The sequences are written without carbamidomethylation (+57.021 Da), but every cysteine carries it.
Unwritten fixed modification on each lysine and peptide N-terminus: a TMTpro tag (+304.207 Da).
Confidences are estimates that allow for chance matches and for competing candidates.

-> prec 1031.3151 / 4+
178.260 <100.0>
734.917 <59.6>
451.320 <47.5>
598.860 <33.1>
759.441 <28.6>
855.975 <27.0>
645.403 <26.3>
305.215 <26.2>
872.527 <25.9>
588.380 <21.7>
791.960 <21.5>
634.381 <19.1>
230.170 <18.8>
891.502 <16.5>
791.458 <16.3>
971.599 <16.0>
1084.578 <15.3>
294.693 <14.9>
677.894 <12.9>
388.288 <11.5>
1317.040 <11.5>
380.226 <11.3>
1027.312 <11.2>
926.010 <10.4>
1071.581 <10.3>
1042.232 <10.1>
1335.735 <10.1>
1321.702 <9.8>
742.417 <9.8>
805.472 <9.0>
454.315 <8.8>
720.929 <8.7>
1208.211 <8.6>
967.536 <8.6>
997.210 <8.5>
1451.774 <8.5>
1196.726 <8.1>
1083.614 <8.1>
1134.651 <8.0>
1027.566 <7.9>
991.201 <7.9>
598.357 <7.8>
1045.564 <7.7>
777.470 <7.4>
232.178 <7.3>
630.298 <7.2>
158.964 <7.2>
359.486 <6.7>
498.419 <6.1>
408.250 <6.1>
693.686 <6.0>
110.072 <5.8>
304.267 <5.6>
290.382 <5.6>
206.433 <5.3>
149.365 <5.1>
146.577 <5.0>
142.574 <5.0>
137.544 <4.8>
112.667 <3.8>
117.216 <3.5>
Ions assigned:
- b9++, 734.92
- y1, 451.32
- b6++, 598.86
- y4, 759.44
- b11++, 855.98
- y3, 645.40
- cleaved tag, 305.22
- y5, 872.53
- y2, 588.38
- b10++ 13C, 791.96
- b7++, 634.38
- b12++, 891.50
- b10++, 791.46
- y6, 971.60
- y2++, 294.69
- b8++, 677.89
- y4++, 380.23
- b13-H2O++, 926.01
- y9, 1335.74
- y4-NH3, 742.42
- b15+++, 805.47
- b3++, 454.32
- b6, 1196.73
- y7, 1134.65
- Imm-H, 110.07
Call: KVASSDASNIEASIKEEDNSYVINGHK, 0.99
Elemental formula: C154[13C]28H297N39[15N]8O59 | Theoretical neutral mass: 4121.2387 Da | Share of listed intensity explained: 57% | Cleavages seen: 17 of 26 | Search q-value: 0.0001 | Organism: Mus musculus | Order not fixed by the main ion series: K1-A3, S4-D6, S13-K15, E16-D18, N19-S20

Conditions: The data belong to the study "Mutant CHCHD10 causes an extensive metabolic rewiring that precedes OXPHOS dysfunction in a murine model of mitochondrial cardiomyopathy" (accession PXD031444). organism=Mus musculus. Sample details: material: heart. enzyme=trypsin. Precursors were fragmented using HCD; instrument: Orbitrap Fusion Lumos.